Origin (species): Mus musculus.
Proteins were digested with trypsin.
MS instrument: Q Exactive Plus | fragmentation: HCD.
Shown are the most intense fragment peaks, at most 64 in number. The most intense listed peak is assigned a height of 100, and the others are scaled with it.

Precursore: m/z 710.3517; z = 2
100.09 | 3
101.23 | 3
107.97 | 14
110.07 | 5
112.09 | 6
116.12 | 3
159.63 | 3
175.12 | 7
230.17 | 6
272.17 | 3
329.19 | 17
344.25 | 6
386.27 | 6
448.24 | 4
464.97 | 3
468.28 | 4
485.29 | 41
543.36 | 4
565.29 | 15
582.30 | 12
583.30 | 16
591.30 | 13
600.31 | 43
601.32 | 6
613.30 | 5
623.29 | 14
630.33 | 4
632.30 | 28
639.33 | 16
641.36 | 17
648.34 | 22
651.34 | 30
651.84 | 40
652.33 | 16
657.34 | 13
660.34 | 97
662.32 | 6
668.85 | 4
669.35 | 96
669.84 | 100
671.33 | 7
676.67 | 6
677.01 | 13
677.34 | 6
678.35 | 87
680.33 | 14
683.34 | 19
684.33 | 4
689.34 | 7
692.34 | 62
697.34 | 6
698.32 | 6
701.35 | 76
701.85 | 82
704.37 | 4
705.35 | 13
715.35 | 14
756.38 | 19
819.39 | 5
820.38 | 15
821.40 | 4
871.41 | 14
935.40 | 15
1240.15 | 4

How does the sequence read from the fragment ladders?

Precursor neutral mass is 1418.689 Da (m/z 710.3517, charge state 2+).

y series, C-terminal residue first, counted from water plus a proton (19.018):
y1 175.12: +156.10 = R
y2 272.17: +97.05 = P
y3 329.19: +57.02 = G
y4 485.29: +156.10 = R
y6 715.35: +230.06 = a mass that would fit D + D
The gap from the last y ion to the whole peptide (MH+) is 704.35, which corresponds to a stretch that the mass alone does not identify

Here is the b series, read from the N-terminus and starting from a proton (1.007):
b1 386.27: +385.26 = R with the terminal +229.16
b? 705.35: +319.08 = a stretch that the mass alone does not identify
b? 820.38: +115.03 = D
b? 935.40: +115.02 = D

What the steps support is (+229.16)-R[319.08]DDRGPR; they leave the rest open.

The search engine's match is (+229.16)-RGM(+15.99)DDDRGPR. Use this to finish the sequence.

319.08: GM(+15.99)D, 319.084 by calculation
Calculated mass 1418.689 Da; observed 1418.689 Da.

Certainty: confident
Peak annotations:
112.09: imm. R-NH3
175.12: y1
230.17: intact tag
272.17: y2
329.19: y3
386.27: b1
485.29: y4
583.30: y5-NH3
623.29: b9^2+
641.36: b4-CH4SO
678.35: precursor-CH4SO^2+
697.34: y6-H2O
698.32: y6-NH3
701.35: precursor-H2O^2+
701.85: precursor-NH3^2+
705.35: b4
715.35: y6
756.38: b5-CH4SO
820.38: b5
871.41: b6-CH4SO
935.40: b6